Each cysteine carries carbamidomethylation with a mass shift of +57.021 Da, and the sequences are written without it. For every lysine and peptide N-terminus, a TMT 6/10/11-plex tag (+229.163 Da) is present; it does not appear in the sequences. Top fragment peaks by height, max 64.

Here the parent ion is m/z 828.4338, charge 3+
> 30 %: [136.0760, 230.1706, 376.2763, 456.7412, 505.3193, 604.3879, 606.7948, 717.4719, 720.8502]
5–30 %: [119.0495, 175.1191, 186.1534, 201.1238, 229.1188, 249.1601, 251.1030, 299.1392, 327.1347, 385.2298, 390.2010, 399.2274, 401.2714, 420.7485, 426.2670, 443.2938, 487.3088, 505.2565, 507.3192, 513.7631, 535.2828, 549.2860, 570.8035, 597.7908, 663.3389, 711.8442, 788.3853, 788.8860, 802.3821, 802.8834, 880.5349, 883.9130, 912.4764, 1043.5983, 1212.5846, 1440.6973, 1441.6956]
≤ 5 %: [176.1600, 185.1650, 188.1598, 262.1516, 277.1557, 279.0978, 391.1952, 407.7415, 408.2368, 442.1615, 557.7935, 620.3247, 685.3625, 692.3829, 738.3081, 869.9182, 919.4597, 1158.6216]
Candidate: GRPQEDGGADIDYYIVEK (firm, 99%)
Mods: only the fixed ones
Calculated mass: 2482.2746 Da
Share of listed intensity explained: 86%
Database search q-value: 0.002
From protein: Titin (Ttn, A2ASS6)
Precursor neutral mass: 2482.280 Da
Cleavage: one end was not made by the enzyme
Stretches of unproven order: G1-R2, P3-E5
Ions assigned:
136.0760	imm. Y
201.1238	int. DI-CO
229.1188	int. DI
230.1706	whole tag
249.1601	int. YI-CO
251.1030	int. DY-CO
277.1557	int. YI
279.0978	int. DY
299.1392	int. YY-CO
327.1347	int. YY
376.2763	y1
399.2274	b5 2+
426.2670	b2-NH3
442.1615	int. DYY
443.2938	b2
456.7412	b6 2+
487.3088	y2-H2O
505.3193	y2
513.7631	b8 2+
549.2860	b9 2+
597.7908	b10-H2O 2+
604.3879	y3
606.7948	b10 2+
663.3389	b11 2+
685.3625	y9-NH3 2+
711.8442	b12-H2O 2+
717.4719	y4
720.8502	b12 2+
802.3821	b13 2+
802.8834	b13 2+ iso1
880.5349	y5
883.9130	b14 2+
912.4764	b6
1043.5983	y6
1158.6216	y7
1212.5846	b10
1440.6973	b12
1441.6956	b12 iso1

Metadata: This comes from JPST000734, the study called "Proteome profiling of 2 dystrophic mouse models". Derived from Mus musculus. Conditions of this sample: strain: C57BL/6 background; material: tibialis anterior muscle; health: mixed: healthy and Duchenne muscular dystrophy models; time: 80 weeks of age; multiplexed genotypes: wild type, mdx, mdx52 (3 mice each); fraction: IEF fraction 27. Digest: trypsin. Instrument used: Q Exactive. Fragmentation used: HCD.